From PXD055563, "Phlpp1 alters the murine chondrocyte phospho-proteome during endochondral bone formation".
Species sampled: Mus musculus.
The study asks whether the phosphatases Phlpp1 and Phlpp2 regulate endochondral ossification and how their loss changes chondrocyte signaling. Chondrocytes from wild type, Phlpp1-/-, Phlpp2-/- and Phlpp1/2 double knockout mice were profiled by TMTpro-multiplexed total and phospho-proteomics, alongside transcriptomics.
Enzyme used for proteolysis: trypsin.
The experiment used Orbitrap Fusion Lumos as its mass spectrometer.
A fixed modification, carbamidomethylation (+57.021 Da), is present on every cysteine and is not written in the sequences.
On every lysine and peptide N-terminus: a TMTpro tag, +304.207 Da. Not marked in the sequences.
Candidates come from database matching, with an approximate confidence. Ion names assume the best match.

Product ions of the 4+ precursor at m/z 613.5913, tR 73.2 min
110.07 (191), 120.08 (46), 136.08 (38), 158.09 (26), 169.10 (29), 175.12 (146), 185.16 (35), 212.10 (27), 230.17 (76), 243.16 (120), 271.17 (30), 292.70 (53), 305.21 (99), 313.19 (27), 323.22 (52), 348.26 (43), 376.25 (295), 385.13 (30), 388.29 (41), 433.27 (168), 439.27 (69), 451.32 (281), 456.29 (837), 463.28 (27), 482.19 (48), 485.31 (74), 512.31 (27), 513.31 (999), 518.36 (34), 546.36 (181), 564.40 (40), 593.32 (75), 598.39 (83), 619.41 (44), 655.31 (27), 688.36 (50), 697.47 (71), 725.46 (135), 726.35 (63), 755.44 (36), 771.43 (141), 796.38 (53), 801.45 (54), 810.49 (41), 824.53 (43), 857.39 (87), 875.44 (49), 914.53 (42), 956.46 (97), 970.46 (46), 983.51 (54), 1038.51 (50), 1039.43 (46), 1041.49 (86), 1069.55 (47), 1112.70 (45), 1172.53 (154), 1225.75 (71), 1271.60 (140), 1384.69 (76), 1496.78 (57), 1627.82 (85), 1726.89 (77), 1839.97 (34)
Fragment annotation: {"175.12": "y1", "456.29": "y4", "771.43": "y7", "983.51": "y9", "1496.78": "y14", "1627.82": "y15", "1726.89": "y16", "1839.97": "y17", "376.25": "b1", "513.31": "b2", "725.46": "b4", "824.53": "b5", "158.09": "y1-NH3", "271.17": "y2-NH3", "439.27": "y4-NH3", "348.26": "a1", "485.31": "a2", "697.47": "a4", "169.10": "internal-PA", "110.07": "immonium H", "305.21": "whole tag"}
Candidate sequences:
1) AHVIVMAATNRPN[+0.9840]SIDPALR - 95%
Mods: deamidation on N13; Monoisotopic mass: 2450.3389 Da; Precursor mass error: -1.1 ppm; Share of listed intensity explained: 55%; Cleavages seen: 10 of 19; Observed mass: 2450.336 Da; Order not fixed by the main ion series: A7-R11, P12-N13, S14-D16, P17-L19